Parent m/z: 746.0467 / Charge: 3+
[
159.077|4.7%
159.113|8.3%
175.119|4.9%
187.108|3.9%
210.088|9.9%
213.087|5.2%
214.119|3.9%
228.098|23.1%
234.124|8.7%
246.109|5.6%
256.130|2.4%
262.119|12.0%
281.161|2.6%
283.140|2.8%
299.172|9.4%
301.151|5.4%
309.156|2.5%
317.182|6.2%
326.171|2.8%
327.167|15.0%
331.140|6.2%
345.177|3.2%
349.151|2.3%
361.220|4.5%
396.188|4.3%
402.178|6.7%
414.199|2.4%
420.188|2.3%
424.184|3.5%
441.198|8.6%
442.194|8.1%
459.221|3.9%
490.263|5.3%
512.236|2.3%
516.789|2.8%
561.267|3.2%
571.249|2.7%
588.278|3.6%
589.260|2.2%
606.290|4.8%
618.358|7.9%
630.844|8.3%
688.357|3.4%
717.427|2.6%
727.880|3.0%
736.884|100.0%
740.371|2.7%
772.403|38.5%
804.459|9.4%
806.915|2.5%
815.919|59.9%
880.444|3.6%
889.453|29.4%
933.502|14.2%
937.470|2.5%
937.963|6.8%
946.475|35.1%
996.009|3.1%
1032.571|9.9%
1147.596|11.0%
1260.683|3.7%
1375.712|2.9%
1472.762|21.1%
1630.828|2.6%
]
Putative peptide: ASSVNFSAPDLDVESVKESVR
ID confidence: very strong
Molecular formula: C95H154N26O36
Calculated mass: 2235.1019 Da
Matched intensity: 92%
Cleavages seen: 18 of 20
Protein match: ADP-ribosylation factor GTPase activating protein 3, isoform H (ArfGAP3, A8JNX0)
Protein positions: 506-526
Precursor neutral mass: 2235.118 Da
Identified fragments: b2 at 159.077, internal SV-CO at 159.113, y1 at 175.119, internal SV at 187.108, internal PD at 213.087, internal VN at 214.119, b3-H2O at 228.098, internal NF-CO at 234.124, b3 at 246.109, internal SAP at 256.130, internal NF at 262.119, internal SVN-H2O at 283.140, internal SVN at 301.151, a4 at 317.182, internal PDL at 326.171, b4-H2O at 327.167, internal NFS-H2O at 331.140, b4 at 345.177, internal NFS at 349.151, y3 at 361.220, internal NFSA at 420.188, internal PDLD at 441.198, b5-NH3 at 442.194, b5 at 459.221, y4 at 490.263, y9^2 at 516.789, b6-H2O at 588.278, b6-NH3 at 589.260, b6 at 606.290, y5 at 618.358, y11^2 at 630.844, y12^2 at 688.357, y6 at 717.427, y13-H2O^2 at 727.880, y13^2 at 736.884, prec-NH3^3 at 740.371, y14^2 at 772.403, y7 at 804.459, y15-H2O^2 at 806.915, y15^2 at 815.919, y16-H2O^2 at 880.444, y16^2 at 889.453, y8 at 933.502, y17-H2O^2 at 937.470, y17-NH3^2 at 937.963, y17^2 at 946.475, y18^2 at 996.009, y9 at 1032.571, y10 at 1147.596, y11 at 1260.683, y12 at 1375.712, y13 at 1472.762, y15 at 1630.828

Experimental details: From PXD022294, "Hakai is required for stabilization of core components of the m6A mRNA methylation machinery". Organism: Drosophila melanogaster. Experimental condition: strain: S2R+; material: cells; silac mix: Hakai knockdown (heavy) vs lacZ control knockdown (light), forward. Protein cleavage by trypsin. Instrument and fragmentation method: Q Exactive Plus, HCD.